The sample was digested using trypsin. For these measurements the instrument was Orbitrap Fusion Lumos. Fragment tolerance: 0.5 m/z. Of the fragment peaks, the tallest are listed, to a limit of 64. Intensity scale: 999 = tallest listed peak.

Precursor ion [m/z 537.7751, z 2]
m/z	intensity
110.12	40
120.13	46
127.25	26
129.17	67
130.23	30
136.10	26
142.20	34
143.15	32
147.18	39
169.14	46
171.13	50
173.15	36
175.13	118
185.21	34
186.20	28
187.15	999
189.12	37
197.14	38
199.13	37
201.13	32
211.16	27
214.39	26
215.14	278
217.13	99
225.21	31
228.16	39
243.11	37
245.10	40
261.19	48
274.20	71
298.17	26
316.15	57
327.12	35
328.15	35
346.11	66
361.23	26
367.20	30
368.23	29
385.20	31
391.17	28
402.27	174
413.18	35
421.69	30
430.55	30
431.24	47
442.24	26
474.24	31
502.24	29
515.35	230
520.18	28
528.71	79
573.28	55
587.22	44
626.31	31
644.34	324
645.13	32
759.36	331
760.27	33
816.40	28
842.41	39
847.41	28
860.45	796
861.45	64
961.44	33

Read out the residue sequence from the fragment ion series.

Converting the precursor at m/z 537.7751 (2+) to neutral mass gives 1073.536 Da.

y ions in order from the C-terminus, measured from water plus a proton (19.018):
y1 175.13: +156.11 = R
y2 274.20: +99.07 = V
y3 402.27: +128.07 = K/Q
y4 515.35: +113.08 = L/I
y5 644.34: +128.99 = E
y6 759.36: +115.02 = D
y7 860.45: +101.09 = T
From the last y ion to the whole peptide (MH+): 214.09 = perhaps D + V, or L/I + T (order unknown)

b ladder (N-terminus first), start = proton (1.007):
b2 215.14: +214.13 = perhaps D + V, or L/I + T (order unknown)
b3 316.15: +101.01 = T
b4 431.24: +115.09 = D

Together the steps give <214.13>TDEL(K/Q)VR, with each open stretch written as its mass. Leu and Ile weigh the same, so both are written L.

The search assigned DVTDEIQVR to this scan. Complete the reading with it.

Gap 214.13 -> DV (214.095)
Total: 1073.535 Da calculated, 1073.536 Da from the precursor.

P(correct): 0.99
Peak identities: 175.13 = y1, 187.15 = a2, 197.14 = b2-H2O, 215.14 = b2, 274.20 = y2, 298.17 = b3-H2O, 316.15 = b3, 385.20 = y3-NH3, 402.27 = y3, 413.18 = b4-H2O, 431.24 = b4, 515.35 = y4, 626.31 = y5-H2O, 644.34 = y5, 759.36 = y6, 760.27 = y6 iso1, 842.41 = y7-H2O, 860.45 = y7, 861.45 = y7 iso1